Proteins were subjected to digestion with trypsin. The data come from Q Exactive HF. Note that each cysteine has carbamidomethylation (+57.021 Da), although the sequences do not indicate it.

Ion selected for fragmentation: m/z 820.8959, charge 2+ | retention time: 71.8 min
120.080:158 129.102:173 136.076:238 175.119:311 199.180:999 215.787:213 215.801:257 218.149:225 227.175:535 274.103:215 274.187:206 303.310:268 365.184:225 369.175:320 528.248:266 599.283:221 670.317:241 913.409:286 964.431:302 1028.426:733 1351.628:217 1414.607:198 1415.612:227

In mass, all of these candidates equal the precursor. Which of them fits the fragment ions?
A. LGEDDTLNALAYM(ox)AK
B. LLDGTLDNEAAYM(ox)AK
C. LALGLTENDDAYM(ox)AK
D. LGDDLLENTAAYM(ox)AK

It's B: LLDGTLDNEAAYM(ox)AK. Tally of matched b and y ions: 4 for A, 9 for B, 4 for C and 5 for D.

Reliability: confident
Peaks accounted for:
ion	m/z
y_1-18	129.102
Imm-Y	136.076
a_2	199.180
y_2	218.149
b_2	227.175
int(DGT)	274.103
y_3	365.184
y_4	528.248
y_5	599.283
y_6	670.317
y_8	913.409
y_9-64	964.431
y_9	1028.426
y_13	1414.607
y_13 13C	1415.612